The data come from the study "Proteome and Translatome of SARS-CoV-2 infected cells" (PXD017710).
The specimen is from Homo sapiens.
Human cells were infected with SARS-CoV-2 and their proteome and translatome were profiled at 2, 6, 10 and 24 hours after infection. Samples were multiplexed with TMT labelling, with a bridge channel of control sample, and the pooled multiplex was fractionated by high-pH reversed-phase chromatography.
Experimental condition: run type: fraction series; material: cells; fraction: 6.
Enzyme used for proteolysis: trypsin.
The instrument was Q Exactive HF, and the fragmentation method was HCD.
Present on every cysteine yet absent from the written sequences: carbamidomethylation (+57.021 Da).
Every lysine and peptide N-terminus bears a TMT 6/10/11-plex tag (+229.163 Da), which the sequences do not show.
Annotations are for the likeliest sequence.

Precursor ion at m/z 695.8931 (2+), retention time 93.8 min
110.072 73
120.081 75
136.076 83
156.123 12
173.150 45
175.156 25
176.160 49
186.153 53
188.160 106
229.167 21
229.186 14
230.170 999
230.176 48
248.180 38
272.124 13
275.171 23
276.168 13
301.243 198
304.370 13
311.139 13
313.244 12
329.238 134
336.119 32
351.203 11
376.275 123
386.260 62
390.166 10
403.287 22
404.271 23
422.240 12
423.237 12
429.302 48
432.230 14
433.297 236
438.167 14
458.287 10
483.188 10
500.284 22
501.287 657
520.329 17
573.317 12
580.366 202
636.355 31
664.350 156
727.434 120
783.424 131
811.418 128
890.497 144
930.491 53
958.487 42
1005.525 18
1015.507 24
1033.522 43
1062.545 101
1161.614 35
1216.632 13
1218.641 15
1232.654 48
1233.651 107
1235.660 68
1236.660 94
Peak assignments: 120.081 = F immonium; 136.076 = Y immonium; 230.170 = whole tag; 301.243 = a1; 311.139 = internal YF; 329.238 = b1; 336.119 = internal GDY; 376.275 = y1; 386.260 = b2; 433.297 = y2; 483.188 = internal GDYF; 501.287 = b3; 580.366 = y3; 636.355 = a4; 664.350 = b4; 727.434 = y4; 783.424 = a5; 811.418 = b5; 890.497 = y5; 930.491 = a6; 958.487 = b6; 1005.525 = y6; 1015.507 = b7; 1062.545 = y7
Proposed peptide: VGDYFFGK - confident
Chemical formula: C62[13C]8H101N11[15N]2O16; Theoretical neutral mass: 1389.7698 Da; Precursor error: +1.3 ppm; Intensity explained: 76%; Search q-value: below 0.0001; Source protein: Endoplasmic reticulum aminopeptidase 1 (ERAP1, Q9NZ08); Organism: Homo sapiens; Residues whose order the peaks leave open: none